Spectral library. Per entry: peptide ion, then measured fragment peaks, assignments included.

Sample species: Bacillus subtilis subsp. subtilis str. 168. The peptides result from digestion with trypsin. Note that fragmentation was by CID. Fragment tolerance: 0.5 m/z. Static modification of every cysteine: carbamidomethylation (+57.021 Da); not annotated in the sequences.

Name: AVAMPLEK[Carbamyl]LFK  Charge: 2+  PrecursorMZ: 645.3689
<pre>
    1143.70, 26 [b(10)]
    1119.62, 120 [y(9)]
    1102.69, 14
    1048.63, 88 [y(8)]
    1031.64, 15
    996.58, 31 [b(9)]
    917.60, 1000 [y(7)]
    900.54, 40 [y(7)-NH3]
    899.53, 15
    897.74, 12
    874.52, 32
    867.76, 12
    866.58, 15
    862.83, 11
    854.59, 27
    837.70, 20
    820.63, 18
    818.43, 10
    803.15, 16
    781.32, 14
    760.10, 12
    759.13, 27
    752.85, 14
    751.74, 22
    743.58, 13
    713.55, 10
    708.58, 12 [y(5) 13C]
    707.62, 28 [y(5)]
    695.71, 16
    636.16, 45
    634.11, 12
    633.26, 16
    630.86, 24
    630.16, 25
    627.60, 51
    624.91, 11
    623.95, 156
    620.24, 12
    619.02, 18
    617.62, 15
    615.06, 21
    610.09, 44 [y(10)++]
    602.19, 19
    578.39, 15
    560.28, 95 [y(9)++ or y(4)-H2O]
    559.57, 14
    551.87, 10
    538.86, 15
    524.83, 120 [y(8)++]
    519.48, 10
    459.31, 233 [y(7)++]
    450.57, 10
    437.96, 18
    407.28, 16
    373.22, 83 [b(4)]
    345.24, 35 [a(4)]
    328.13, 22
    302.11, 11
    297.10, 80
    294.19, 12
    280.14, 16
    242.08, 127 [b(3)]
    209.13, 14
</pre>
Match probability: 90%

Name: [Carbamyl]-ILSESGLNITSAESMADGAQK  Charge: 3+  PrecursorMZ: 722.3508
<pre>
    1094.70, 89
    1008.70, 107
    1005.37, 568 [y(20)++]
    996.32, 141
    979.52, 168
    970.62, 137 [b(9)]
    954.87, 195
    952.66, 95
    949.54, 108
    948.69, 936 [y(19)++]
    939.84, 240
    936.48, 218 [y(9)]
    923.01, 97
    915.78, 95
    914.72, 163
    910.96, 93
    905.71, 160
    905.06, 292 [y(18)++]
    898.25, 443
    893.68, 96
    873.55, 117
    869.85, 89
    855.03, 91
    854.00, 109
    840.66, 1000 [y(17)++]
    831.29, 142
    813.25, 295
    807.52, 269 [y(8)]
    797.16, 521 [y(16)++]
    787.77, 121
    769.59, 195
    768.63, 131 [y(15)++]
    713.71, 433
    712.08, 172 [y(14)++]
    711.36, 94
    710.52, 171
    708.13, 151
    705.58, 139
    704.71, 493
    702.48, 129
    701.66, 257
    700.78, 267
    692.57, 86
    691.78, 137
    690.22, 93
    684.66, 90
    679.49, 176
    670.01, 282
    658.81, 88
    648.45, 97
    637.83, 108
    631.48, 137
    630.61, 96
    606.44, 122 [b(12)-H2O++]
    589.43, 325 [y(6)]
    573.40, 165 [b(5)]
    553.38, 91
    533.36, 127
    518.27, 291 [y(5)]
    486.08, 85
    468.37, 157 [b(4)-H2O]
    403.26, 130 [y(4)]
    357.25, 87 [b(3)]
    270.21, 98 [b(2)]
</pre>
Match probability: 85%